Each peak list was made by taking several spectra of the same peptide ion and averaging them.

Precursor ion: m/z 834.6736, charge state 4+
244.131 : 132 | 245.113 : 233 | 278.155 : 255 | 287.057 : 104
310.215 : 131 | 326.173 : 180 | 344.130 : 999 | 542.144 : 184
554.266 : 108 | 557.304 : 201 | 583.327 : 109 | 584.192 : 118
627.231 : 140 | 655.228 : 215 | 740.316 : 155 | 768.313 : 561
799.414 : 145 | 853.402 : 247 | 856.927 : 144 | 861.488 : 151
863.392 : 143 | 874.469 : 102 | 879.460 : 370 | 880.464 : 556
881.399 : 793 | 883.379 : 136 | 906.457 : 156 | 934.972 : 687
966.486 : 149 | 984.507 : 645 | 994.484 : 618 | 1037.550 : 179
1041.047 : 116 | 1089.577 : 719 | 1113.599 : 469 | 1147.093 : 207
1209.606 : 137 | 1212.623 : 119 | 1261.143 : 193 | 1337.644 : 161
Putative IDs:
1. IIAC[Carbamidomethyl]DLLPM[Oxidation]DPIVGVDFLQGDFRDELVMK (confidence 0.85)
Modifications: carbamidomethylation on C4 and oxidation on M9; Calculated monoisotopic mass: 3334.6651 Da; Bond coverage: 11 of 28; From protein: Ribosomal RNA large subunit methyltransferase E (rlmE, P0C0R7); Order not fixed by the main ion series: I1-M9, D16-L18, G20-D21, F22-V27, M28-K29
Peaks accounted for:
278.16	y2
310.22	PIV internal
326.17	DPI internal
856.93	y14++
906.46	y15++
934.97	y16++
984.51	y17++
1037.55	y8
1041.05	y18++
1089.58	y19++
1147.09	y20++
1209.61	y10
1337.64	y11

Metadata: Source species: Escherichia coli. How were the ions fragmented? By HCD.